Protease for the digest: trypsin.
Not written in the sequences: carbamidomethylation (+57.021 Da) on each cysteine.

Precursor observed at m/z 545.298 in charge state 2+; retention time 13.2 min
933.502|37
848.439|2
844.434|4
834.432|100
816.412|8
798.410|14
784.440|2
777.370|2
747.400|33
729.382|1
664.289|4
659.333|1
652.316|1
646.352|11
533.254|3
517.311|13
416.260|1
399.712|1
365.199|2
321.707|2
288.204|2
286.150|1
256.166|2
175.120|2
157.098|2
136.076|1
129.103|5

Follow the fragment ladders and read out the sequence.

Neutral mass 1088.581 Da (precursor m/z 545.298, 2+).

The y series is read from the C-terminus and starts from water plus a proton (19.018):
y1 175.120: +156.102 = R
y3 416.260: +241.140 = possibly L/I + Q (order not shown)
y4 517.311: +101.051 = T
y5 646.352: +129.041 = E
y6 747.400: +101.048 = T
y7 834.432: +87.032 = S
y8 933.502: +99.070 = V
How far from the last y ion to MH+? 156.09 = possibly R, or G + V (order not shown)

From the N-terminus, the b series, with one proton (1.007) as its origin:
b(n) 157.098: +156.091 = possibly R, or G + V (order not shown)
b(n) 256.166: +99.068 = V

Result: <156.091>VSTET<241.140>R, incomplete where a mass is shown.

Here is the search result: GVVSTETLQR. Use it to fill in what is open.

The gap of 156.091 is GV, calculated 156.090.
The gap of 241.140 is LQ, calculated 241.143.
Peptide mass: 1088.583 Da (calculated).

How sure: secure, 99%
Peak labels:
| m/z | ion |
|---|---|
| 129.103 | a2 |
| 157.098 | b2 |
| 175.120 | y1 |
| 256.166 | b3 |
| 286.150 | y2-NH3 |
| 365.199 | y6-H2O++ |
| 416.260 | y3 |
| 517.311 | y4 |
| 646.352 | y5 |
| 729.382 | y6-H2O |
| 747.400 | y6 |
| 834.432 | y7 |
| 933.502 | y8 |